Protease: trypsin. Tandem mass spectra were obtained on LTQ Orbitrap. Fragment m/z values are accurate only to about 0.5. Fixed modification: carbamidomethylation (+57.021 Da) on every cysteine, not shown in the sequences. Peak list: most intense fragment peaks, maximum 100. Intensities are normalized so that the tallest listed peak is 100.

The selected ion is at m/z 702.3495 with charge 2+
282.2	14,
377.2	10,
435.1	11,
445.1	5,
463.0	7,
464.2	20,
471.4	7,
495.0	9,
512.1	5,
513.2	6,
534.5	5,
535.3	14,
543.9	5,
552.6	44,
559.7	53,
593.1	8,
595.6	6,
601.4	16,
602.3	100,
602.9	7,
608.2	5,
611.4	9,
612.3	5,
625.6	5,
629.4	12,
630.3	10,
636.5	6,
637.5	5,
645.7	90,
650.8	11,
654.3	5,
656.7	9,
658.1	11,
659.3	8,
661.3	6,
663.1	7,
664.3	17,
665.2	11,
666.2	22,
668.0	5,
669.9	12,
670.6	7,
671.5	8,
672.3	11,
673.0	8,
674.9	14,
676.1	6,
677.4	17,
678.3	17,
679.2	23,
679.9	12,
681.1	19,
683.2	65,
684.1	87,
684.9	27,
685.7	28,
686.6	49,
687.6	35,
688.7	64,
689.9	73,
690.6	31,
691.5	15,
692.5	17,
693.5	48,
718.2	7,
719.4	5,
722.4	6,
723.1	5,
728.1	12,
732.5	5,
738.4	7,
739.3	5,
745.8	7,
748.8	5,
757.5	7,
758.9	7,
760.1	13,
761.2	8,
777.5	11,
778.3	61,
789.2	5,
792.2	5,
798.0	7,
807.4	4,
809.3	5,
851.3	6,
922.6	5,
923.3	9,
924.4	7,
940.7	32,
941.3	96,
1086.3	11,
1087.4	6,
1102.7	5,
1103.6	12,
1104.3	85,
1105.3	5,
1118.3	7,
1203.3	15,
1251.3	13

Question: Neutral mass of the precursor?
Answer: M = (m/z − 1.00728) × 2 = 1402.684 Da.

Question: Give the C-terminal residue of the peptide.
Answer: Lysine, written K.

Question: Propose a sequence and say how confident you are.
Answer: ISVYYNEASSHK(+6.02) [99%]

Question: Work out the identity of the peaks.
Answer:
mz,ion
282.2,b3-H2O
377.2,y3
435.1,a4
445.1,b4-H2O
464.2,y4
535.3,y5
552.6,y9^2
602.3,y10^2
608.2,b5-H2O
645.7,y11^2
664.3,y6
693.5,p-H2O^2
722.4,b6-H2O
778.3,y7
851.3,b7-H2O
923.3,b8-NH3 or y8-H2O
941.3,y8
1104.3,y9
1105.3,y9 iso1
1203.3,y10
1251.3,b11

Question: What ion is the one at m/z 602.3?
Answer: m/z 602.3 is due to y10^2, that is, the last 10 residues (VYYNEASSHK), charge 2+.

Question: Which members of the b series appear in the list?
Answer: b11.

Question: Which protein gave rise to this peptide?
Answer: Tubulin beta-3 chain (Tubb3, Q9ERD7), residues 47 to 58.

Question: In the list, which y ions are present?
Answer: y3, y4, y5, y6, y7, y8, y9, y10 and y11.